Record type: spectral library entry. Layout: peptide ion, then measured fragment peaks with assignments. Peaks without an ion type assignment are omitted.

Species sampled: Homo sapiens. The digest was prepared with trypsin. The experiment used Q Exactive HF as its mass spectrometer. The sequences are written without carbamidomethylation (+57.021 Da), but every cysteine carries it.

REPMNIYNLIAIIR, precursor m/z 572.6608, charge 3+
157.133 66 <internal IA-28>
158.092 40 <y1-17>
175.119 396 <y1>
185.128 108 <internal IA>
199.180 112 <internal LI-28>
200.139 114 <internal NI-28>
227.174 32 <internal LI>
228.134 170 <internal NI>
269.123 32 <b2-17>
271.175 162 <y2-17>
278.113 217 <internal YN>
286.151 52 <b2>
288.202 51 <y2>
341.219 53 <internal NLI>
383.204 54 <b3>
391.196 34 <internal NIY>
401.285 104 <y3>
412.256 42 <internal NLIA>
472.324 712 <y4>
486.251 41 <a4>
514.242 140 <b4>
585.408 759 <y5>
600.291 132 <a5>
628.288 999 <b5>
698.488 265 <y6>
713.375 512 <a6>
741.372 562 <b6>
795.510 33 <y7-17>
812.535 572 <y7>
904.424 143 <b7>
958.565 32 <y8-17>
975.599 233 <y8>
990.476 43 <a8>
1018.469 265 <b8>
1131.552 53 <b9>
Estimated probability: 99%

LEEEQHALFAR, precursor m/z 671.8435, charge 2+
158.092 86 <y1-17>
175.119 486 <y1>
215.139 722 <a2>
231.097 114 <internal EE-28>
240.098 92 <internal EQ-18>
241.081 170 <internal EE-18>
243.134 543 <b2>
246.156 207 <y2>
258.108 101 <internal EQ>
259.092 180 <internal EE>
357.704 89 <y6(2+)>
372.179 221 <b3>
393.225 388 <y3>
506.309 436 <y4>
550.776 125 <y9(2+)>
577.347 866 <y5>
662.840 157 <precursor-18(2+)>
714.405 999 <y6>
766.336 125 <b6>
825.437 127 <y7-17>
837.380 141 <b7>
842.462 527 <y7>
971.505 441 <y8>
1083.515 93 <y9-17>
1100.549 616 <y9>
1229.582 100 <y10>
Estimated probability: 99%

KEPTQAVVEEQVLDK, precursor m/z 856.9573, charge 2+
147.112 550 <y1>
171.113 114 <internal AV>
240.134 745 <b2-18>
258.146 297 <b2>
262.138 637 <y2>
309.157 335 <internal PTQ-18>
327.164 484 <internal PTQ>
341.218 333 <internal QVL>
375.222 601 <y3>
398.202 461 <internal PTQA>
474.291 200 <y4>
497.271 458 <internal PTQAV>
596.337 235 <internal PTQAVV>
602.354 274 <y5>
728.391 238 <y13(2+)>
731.397 121 <y6>
754.414 253 <b7>
853.488 111 <b8>
860.430 596 <y7>
959.501 999 <y8>
982.512 281 <b9>
1058.567 792 <y9>
1111.561 250 <b10>
1129.611 653 <y10>
1239.630 230 <b11>
1240.639 338 <y11-17>
1257.673 319 <y11>
1338.704 198 <b12>
1358.721 122 <y12>
1455.767 862 <y13>
Estimated probability: 99%